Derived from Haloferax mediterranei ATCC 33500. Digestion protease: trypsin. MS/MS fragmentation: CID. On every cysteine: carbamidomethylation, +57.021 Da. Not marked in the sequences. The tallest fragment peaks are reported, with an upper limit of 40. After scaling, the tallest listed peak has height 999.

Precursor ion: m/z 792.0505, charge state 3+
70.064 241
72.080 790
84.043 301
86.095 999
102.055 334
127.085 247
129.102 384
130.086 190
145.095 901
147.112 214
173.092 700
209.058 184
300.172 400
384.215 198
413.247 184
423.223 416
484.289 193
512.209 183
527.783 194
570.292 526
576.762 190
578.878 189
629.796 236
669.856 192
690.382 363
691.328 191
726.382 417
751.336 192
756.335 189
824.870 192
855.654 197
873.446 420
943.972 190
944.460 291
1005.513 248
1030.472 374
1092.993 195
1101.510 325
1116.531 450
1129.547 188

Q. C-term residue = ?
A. Lysine, written K.

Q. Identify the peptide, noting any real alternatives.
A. TADEAEAKDVVEDQFGVFFEK
Conf.: 90%

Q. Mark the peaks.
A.
145.095: a2+
72.080: imm V
173.092: b2+
570.292: y4+
1116.531: y9+
873.446: y7+
726.382: y6+
423.223: y3+
129.102: y1-H2O+
1030.472: b10+
102.055: imm E
1101.510: y19++
84.043: imm E-H2O
629.796: b12++
147.112: y1+
1092.993: y19-NH3++
751.336: b14++
824.870: b15++
943.972: y16++
130.086: y1-NH3+
1129.547: b11+

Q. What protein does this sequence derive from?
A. Photosynthetic protein synthase I (HFX_1248, I3R401), residues 153 to 173.